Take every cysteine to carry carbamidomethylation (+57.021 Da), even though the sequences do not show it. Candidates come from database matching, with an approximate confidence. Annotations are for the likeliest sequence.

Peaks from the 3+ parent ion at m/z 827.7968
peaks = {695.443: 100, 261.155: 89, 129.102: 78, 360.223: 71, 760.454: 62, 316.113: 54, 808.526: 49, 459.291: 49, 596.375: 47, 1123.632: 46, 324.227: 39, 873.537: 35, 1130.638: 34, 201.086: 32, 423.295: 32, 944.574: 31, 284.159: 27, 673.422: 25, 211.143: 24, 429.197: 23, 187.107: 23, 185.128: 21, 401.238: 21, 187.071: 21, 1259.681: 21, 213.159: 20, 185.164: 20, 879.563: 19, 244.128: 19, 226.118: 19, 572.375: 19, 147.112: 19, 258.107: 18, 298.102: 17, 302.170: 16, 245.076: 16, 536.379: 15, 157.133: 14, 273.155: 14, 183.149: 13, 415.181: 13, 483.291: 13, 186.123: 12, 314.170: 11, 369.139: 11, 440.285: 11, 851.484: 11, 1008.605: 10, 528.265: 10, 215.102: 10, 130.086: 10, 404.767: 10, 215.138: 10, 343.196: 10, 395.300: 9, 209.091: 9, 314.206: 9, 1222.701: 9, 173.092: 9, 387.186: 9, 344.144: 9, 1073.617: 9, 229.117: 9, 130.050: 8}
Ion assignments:
m/z 129.10: y1-H2O
m/z 130.09: y1-NH3
m/z 147.11: y1
m/z 157.13: int. IA-CO
m/z 173.09: int. AE-CO
m/z 183.15: int. PL-CO
m/z 185.13: int. IA
m/z 185.16: int. LV-CO
m/z 186.12: int. GK
m/z 187.07: int. EG
m/z 187.11: int. DV-CO
m/z 201.09: int. AE
m/z 211.14: int. PL
m/z 213.16: int. LV
m/z 215.10: int. DV
m/z 215.14: int. TL
m/z 229.12: int. VE
m/z 244.13: y2-NH3
m/z 245.08: int. ED
m/z 258.11: int. GEA
m/z 261.16: y2
m/z 273.16: b3
m/z 284.16: int. LST-H2O
m/z 298.10: int. AED-H2O
m/z 302.17: int. LST
m/z 314.17: int. IAE
m/z 314.21: int. TLV
m/z 316.11: int. AED
m/z 324.23: int. PLL
m/z 343.20: y3-NH3
m/z 344.14: int. EDV
m/z 360.22: y3
m/z 401.24: int. STLV
m/z 404.77: b8++
m/z 415.18: int. AEDV
m/z 423.30: int. PLLV
m/z 429.20: int. IAED
m/z 440.29: b9++
m/z 459.29: y4
m/z 483.29: b5
m/z 536.38: int. PLLVI
m/z 572.38: y5
m/z 596.38: b6
m/z 673.42: y6
m/z 695.44: b7
m/z 760.45: y7
m/z 808.53: b8
m/z 873.54: y8
m/z 879.56: b9
m/z 944.57: y9
m/z 1008.61: b10
m/z 1073.62: y10
m/z 1123.63: b11
m/z 1130.64: y11
m/z 1222.70: b12
m/z 1259.68: y12
Best hit: SGKPLLVIAEDVEGEALSTLVVNK (confidence 99%)
Mods: none
Formula: C110H189N27O37
Monoisotopic mass: 2480.3738 Da
Explained intensity: 94%
Bond coverage: 20 of 23
Protein: Chaperonin GroEL (groEL, Q1PZK4)
Taxon: Kuenenia stuttgartiensis
Precursor neutral mass: 2480.369 Da

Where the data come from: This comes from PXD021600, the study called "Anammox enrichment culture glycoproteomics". Species listed for the study: Candidatus Kuenenia stuttgartensis and Candidatus Brocadia sapporoensis. Experimental condition: material: enrichment culture biomass. The sample was digested using trypsin. These are HCD spectra acquired on Q Exactive.